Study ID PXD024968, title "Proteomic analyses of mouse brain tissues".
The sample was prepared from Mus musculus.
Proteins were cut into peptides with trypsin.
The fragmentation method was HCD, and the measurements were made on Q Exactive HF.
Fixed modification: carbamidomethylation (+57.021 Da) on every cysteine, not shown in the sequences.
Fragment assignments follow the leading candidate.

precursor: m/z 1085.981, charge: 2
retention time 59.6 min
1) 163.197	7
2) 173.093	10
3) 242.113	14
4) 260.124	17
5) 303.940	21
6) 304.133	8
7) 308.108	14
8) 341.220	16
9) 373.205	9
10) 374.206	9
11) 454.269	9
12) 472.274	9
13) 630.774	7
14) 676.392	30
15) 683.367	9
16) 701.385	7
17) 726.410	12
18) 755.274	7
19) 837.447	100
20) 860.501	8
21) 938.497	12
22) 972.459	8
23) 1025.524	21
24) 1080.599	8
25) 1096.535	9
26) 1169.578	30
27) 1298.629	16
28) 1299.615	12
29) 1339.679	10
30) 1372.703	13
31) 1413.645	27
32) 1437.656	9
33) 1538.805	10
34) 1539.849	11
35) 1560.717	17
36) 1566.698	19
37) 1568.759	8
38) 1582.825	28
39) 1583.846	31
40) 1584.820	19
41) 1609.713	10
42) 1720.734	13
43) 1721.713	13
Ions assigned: b2 (173.093), internal SGP (242.113), b3 (304.133), internal FC (308.108), y3 (341.220), y7 (683.367), y9 (837.447), y10 (938.497), y11 (1025.524), y13 (1169.578), y14 (1298.629), y15 (1413.645), y16 (1560.717), y17 (1720.734)
Best candidate: TAMFCFDEGSSTPGPTSGPPK
ID confidence: 0.90
Chemical formula: C93H139N23O33S2; Calculated mass: 2169.9347 Da; Explained intensity: 46%; Cleavages seen: 12 of 20; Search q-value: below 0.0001; Species: Mus musculus; Neutral mass: 2169.947 Da; Order not fixed by the main ion series: T1-A2, G9-S10, P13-G14, P15-G18, P19-K21